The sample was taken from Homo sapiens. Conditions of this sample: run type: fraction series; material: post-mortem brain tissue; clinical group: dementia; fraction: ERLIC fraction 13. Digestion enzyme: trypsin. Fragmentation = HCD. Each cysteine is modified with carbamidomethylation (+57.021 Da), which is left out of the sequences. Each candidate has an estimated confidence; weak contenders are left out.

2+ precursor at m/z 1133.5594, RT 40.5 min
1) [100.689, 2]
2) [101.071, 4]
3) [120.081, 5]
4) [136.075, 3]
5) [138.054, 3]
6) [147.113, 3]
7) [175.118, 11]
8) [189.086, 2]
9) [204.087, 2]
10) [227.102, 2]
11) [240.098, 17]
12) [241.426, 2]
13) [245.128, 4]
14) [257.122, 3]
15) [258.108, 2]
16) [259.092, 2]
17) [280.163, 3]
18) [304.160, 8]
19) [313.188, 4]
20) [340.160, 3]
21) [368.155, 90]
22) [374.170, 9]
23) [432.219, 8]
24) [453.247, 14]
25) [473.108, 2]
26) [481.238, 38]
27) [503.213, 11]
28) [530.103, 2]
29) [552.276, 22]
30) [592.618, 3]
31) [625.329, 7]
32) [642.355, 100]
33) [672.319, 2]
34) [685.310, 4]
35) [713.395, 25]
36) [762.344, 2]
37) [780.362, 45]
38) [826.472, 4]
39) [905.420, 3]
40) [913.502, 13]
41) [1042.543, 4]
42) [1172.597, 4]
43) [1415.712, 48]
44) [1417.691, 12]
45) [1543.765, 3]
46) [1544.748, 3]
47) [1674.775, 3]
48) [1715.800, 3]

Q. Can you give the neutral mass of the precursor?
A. Subtract 1.00728 from the m/z and multiply the result by 2: 2265.104 Da.

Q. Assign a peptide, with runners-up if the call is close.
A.
1) (-17.03)-QQQLAGNGAPFEESLAPLQER (99%)

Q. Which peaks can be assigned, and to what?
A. 101.071 immonium Q, 120.081 immonium F, 175.118 y1+, 240.098 b2+, 245.128 internal PF, 257.122 internal QQ, 258.108 internal QE, 259.092 internal EE, 304.160 y2+, 313.188 internal QLA, 340.160 a3+, 368.155 b3+, 374.170 internal PFE, 432.219 y3+, 453.247 a4+, 481.238 b4+, 503.213 internal PFEE, 552.276 b5+, 625.329 y5-NH3+, 642.355 y5+, 713.395 y6+, 762.344 b8-H2O+, 780.362 b8+, 826.472 y7+, 913.502 y8+, 1042.543 y9+, 1415.712 y12+, 1543.765 y14+